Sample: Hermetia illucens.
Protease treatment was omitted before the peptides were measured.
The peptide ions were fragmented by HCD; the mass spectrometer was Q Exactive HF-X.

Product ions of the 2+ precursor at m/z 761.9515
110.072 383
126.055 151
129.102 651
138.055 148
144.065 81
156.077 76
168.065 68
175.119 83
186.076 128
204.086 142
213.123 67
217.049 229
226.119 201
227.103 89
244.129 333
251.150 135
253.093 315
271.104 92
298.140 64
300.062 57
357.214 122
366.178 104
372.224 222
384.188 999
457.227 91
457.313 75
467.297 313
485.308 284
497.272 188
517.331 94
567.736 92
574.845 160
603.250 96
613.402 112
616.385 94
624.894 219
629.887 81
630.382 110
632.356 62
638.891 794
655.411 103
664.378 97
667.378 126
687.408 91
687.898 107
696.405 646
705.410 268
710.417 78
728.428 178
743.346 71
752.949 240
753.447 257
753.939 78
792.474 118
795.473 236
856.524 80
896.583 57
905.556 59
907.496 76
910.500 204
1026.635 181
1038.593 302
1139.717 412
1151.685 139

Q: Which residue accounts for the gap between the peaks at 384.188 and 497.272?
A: That is a gap of 113.084, so it matches leucine or isoleucine (L/I) (residue mass 113.084).

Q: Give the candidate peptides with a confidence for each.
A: KDKIKDKGIIHDL 0.99

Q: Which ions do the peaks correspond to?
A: 110.072: imm H | 226.119: b2-H2O | 227.103: b2-NH3 | 244.129: b2 | 251.150: internal IH | 253.093: internal HD | 357.214: internal DKI | 366.178: y3-H2O | 372.224: b3 | 384.188: y3 | 457.313: a4 | 467.297: b4-H2O | 485.308: b4 | 497.272: y4 | 613.402: b5 | 629.887: b11-H2O++ | 630.382: b11-NH3++ | 638.891: b11++ | 667.378: y6 | 687.898: b12-NH3++ | 696.405: b12++ | 710.417: b6-H2O | 728.428: b6 | 752.949: precursor-H2O++ | 753.447: precursor-H2O++ isotope | 795.473: y7 | 856.524: b7 | 910.500: y8 | 1026.635: b9 | 1038.593: y9 | 1139.717: b10 | 1151.685: y10

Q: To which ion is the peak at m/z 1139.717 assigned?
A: Ion b10 is the peak at m/z 1139.717: the first 10 residues (KDKIKDKGII), charge 1+.

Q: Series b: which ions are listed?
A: b2, b3, b4, b5, b6, b7, b9, b10, b11 and b12.

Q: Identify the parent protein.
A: Uncharacterized protein (HERILL_LOCUS7870, A0A7R8UQ69), residues 16 to 28.